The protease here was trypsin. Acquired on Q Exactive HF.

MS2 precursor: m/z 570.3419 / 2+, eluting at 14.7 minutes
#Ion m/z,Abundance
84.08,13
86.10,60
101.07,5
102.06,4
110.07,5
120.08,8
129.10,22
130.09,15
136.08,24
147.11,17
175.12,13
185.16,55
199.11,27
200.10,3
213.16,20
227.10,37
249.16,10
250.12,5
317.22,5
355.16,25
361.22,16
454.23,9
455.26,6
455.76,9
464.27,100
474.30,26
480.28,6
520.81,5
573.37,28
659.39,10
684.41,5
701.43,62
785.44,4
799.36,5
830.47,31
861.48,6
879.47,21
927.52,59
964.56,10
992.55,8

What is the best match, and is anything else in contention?
VLPEQVISVR
Confidence in the match: confident, 99%

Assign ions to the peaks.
[(86.10, "L/I immonium"), (101.07, "Q immonium"), (102.06, "E immonium"), (175.12, "y1"), (185.16, "a2"), (199.11, "internal PE-28"), (213.16, "b2"), (227.10, "internal PE"), (355.16, "internal PEQ"), (361.22, "y3"), (454.23, "internal PEQV"), (455.26, "y8-18(2+)"), (455.76, "y8-17(2+)"), (464.27, "y8(2+)"), (474.30, "y4"), (520.81, "y9(2+)"), (573.37, "y5"), (684.41, "y6-17"), (701.43, "y6"), (830.47, "y7"), (927.52, "y8")]